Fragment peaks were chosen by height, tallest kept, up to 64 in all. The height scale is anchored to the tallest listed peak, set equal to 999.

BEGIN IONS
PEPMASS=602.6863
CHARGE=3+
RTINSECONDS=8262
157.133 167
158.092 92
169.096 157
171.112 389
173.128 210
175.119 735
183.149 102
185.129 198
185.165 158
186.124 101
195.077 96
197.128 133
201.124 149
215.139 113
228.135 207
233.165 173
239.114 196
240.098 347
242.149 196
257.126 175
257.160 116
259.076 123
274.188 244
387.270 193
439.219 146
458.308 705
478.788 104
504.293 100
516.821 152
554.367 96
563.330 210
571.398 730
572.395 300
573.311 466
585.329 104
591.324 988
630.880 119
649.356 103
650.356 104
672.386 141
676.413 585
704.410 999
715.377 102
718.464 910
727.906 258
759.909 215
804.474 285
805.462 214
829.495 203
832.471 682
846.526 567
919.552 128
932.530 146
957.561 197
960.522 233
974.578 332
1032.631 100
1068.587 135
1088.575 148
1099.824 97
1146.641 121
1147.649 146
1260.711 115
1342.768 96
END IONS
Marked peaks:
  175.119 y1
  274.188 y2
  387.270 y3
  458.308 y4
  571.398 y5
  718.464 y6
  846.526 y7
  974.578 y8
  504.293 b4
  591.324 b5
  704.410 b6
  832.471 b7
  960.522 b8
  1088.575 b9
  158.092 y1-NH3
  257.160 y2-NH3
  554.367 y5-NH3
  829.495 y7-NH3
  957.561 y8-NH3
  573.311 b5-H2O
  563.330 a5
  676.413 a6
  804.474 a7
  932.530 a8
  157.133 internal LA-CO
  173.128 internal SL-CO
  185.129 internal LA
  201.124 internal SL
  242.149 internal LQ
  257.126 internal QQ
Putative peptide: RLFSSLQQQFLALVR
Reliability: high
Close rivals: none close
Modified residues: none
Elemental formula: C83H136N24O21
Precursor error: +3.3 ppm
Explained intensity: 68%
Bonds covered: 11 of 14
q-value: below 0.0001
Source protein: Luciferase-like monooxygenase (Rmet_5936, Q1LAN1)
Location: 239-253
Protein's organism: Cupriavidus metallidurans
Precursor neutral mass: 1805.037 Da

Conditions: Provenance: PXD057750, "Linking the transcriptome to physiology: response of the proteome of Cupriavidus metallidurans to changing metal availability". The sample originates from Cupriavidus metallidurans CH34. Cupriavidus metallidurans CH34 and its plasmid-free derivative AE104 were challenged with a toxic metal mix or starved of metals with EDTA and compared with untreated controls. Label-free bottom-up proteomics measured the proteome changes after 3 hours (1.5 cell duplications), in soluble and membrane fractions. The digestion used trypsin. Acquisition details: instrument Orbitrap Exploris 480, fragmentation HCD.